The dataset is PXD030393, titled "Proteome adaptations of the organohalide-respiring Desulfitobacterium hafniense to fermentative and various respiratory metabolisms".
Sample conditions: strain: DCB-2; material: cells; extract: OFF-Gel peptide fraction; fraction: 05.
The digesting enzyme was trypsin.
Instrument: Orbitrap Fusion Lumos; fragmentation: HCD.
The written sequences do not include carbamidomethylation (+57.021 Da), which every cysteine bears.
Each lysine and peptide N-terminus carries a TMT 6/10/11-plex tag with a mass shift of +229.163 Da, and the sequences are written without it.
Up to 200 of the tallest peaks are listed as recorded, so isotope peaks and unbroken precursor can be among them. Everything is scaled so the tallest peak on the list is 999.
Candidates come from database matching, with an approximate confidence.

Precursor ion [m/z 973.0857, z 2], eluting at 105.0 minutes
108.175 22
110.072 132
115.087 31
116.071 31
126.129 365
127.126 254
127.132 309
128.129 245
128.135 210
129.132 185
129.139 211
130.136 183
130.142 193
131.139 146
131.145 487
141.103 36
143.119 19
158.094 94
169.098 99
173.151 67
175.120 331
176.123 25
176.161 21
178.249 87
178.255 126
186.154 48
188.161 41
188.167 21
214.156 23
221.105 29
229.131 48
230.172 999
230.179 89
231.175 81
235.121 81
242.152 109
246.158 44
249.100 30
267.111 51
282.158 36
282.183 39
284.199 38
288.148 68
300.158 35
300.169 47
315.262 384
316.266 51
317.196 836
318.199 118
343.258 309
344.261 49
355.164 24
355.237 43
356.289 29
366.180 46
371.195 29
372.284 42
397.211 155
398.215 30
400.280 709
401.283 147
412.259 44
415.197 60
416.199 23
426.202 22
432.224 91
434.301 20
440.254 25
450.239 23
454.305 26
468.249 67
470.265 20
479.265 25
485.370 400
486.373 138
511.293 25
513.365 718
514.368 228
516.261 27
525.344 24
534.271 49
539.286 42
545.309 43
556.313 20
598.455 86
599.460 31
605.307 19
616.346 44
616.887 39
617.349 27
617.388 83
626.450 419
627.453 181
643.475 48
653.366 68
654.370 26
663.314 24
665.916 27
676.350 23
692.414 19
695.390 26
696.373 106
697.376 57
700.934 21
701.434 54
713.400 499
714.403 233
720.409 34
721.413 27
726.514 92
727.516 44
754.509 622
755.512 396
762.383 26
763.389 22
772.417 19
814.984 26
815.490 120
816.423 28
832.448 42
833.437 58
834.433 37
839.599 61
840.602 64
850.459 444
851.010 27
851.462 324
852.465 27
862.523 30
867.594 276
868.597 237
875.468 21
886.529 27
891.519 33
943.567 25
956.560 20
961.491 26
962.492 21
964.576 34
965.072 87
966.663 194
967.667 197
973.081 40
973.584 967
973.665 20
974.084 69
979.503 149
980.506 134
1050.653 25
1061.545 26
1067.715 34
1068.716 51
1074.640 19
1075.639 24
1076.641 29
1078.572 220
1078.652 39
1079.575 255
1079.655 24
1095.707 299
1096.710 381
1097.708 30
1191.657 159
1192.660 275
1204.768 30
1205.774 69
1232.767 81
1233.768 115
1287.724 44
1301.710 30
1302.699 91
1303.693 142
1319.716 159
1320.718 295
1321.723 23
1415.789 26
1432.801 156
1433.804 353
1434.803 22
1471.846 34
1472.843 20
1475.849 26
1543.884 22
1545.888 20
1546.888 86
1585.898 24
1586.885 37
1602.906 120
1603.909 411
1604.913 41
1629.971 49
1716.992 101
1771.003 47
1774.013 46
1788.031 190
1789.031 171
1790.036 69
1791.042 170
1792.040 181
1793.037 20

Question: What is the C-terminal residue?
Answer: R, arginine.

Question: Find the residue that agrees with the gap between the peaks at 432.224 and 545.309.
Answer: The two peaks differ by 113.085; this matches leucine or isoleucine (L/I), residue mass 113.084.

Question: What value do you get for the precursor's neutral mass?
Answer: 1944.157 Da, which is the difference m/z − 1.00728 multiplied by 2.

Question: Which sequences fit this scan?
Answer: {"IGIIQIVEHPALDAAR": "99%"}

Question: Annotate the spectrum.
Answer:
110.07 → immonium H
126.13 → reporter
127.13 → reporter
127.13 → reporter
128.13 → reporter
128.14 → reporter
129.13 → reporter
129.14 → reporter
130.14 → reporter
130.14 → reporter
131.14 → reporter
131.15 → reporter
141.10 → PA-CO internal
158.09 → y1-NH3
169.10 → PA internal
175.12 → y1
176.12 → y1 iso1
214.16 → IQ-CO internal
229.13 → y2-NH3
230.17 → whole tag
231.18 → whole tag iso1
235.12 → HP internal
242.15 → IQ internal
246.16 → y2
249.10 → EH-H2O internal
267.11 → EH internal
282.18 → PAL internal
284.20 → GII internal
300.16 → ALD internal
300.17 → y3-NH3
315.26 → a1
316.27 → a1 iso1
317.20 → y3
318.20 → y3 iso1
343.26 → b1
344.26 → b1 iso1
355.24 → IIQ internal
366.18 → VEH internal
371.20 → ALDA internal
372.28 → a2
397.21 → PALD internal
398.22 → PALD internal iso1
400.28 → b2
401.28 → b2 iso1
412.26 → GIIQ internal
415.20 → y4-NH3
416.20 → y4-NH3 iso1
432.22 → y4
454.31 → IQIV internal
468.25 → PALDA internal
470.27 → QIVE internal
479.27 → IVEH internal
485.37 → a3
486.37 → a3 iso1
513.37 → b3
514.37 → b3 iso1
539.29 → PALDAA internal
545.31 → y5
598.46 → a4
599.46 → a4 iso1
616.35 → y6
616.89 → b9++
617.35 → y6 iso1
626.45 → b4
627.45 → b4 iso1
692.41 → b11-NH3++
695.39 → y7-H2O
696.37 → y7-NH3
697.38 → y7-NH3 iso1
700.93 → b11++
713.40 → y7
714.40 → y7 iso1
726.51 → a5
727.52 → a5 iso1
754.51 → b5
755.51 → b5 iso1
814.98 → b13++
832.45 → y8-H2O
833.44 → y8-NH3
834.43 → y8-NH3 iso1
839.60 → a6
840.60 → a6 iso1
850.46 → y8
851.46 → y8 iso1
852.47 → y8 iso2
867.59 → b6
868.60 → b6 iso1
961.49 → y9-H2O
962.49 → y9-H2O iso1
964.58 → prec-NH3++
966.66 → b7
967.67 → b7 iso1
973.08 → prec++
979.50 → y9
980.51 → y9 iso1
1061.55 → y10-NH3
1067.72 → a8
1078.57 → y10
1079.58 → y10 iso1
1095.71 → b8
1096.71 → b8 iso1
1097.71 → b8 iso2
1191.66 → y11
1204.77 → a9
1232.77 → b9
1233.77 → b9 iso1
1301.71 → y12-H2O
1302.70 → y12-NH3
1303.69 → y12-NH3 iso1
1319.72 → y12
1432.80 → y13
1545.89 → y14
1602.91 → y15

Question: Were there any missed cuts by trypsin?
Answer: No, none.

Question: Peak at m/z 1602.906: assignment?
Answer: The peak at m/z 1602.906 is assigned to y15, which represents the last 15 residues (GIIQIVEHPALDAAR), charge 1+.

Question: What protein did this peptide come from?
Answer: ABC transporter substrate-binding protein (Dhaf_2828, B8FXD3), residues 51 to 66.

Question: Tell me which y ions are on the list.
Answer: y1, y2, y3, y4, y5, y6, y7, y8, y9, y10, y11, y12, y13, y14 and y15.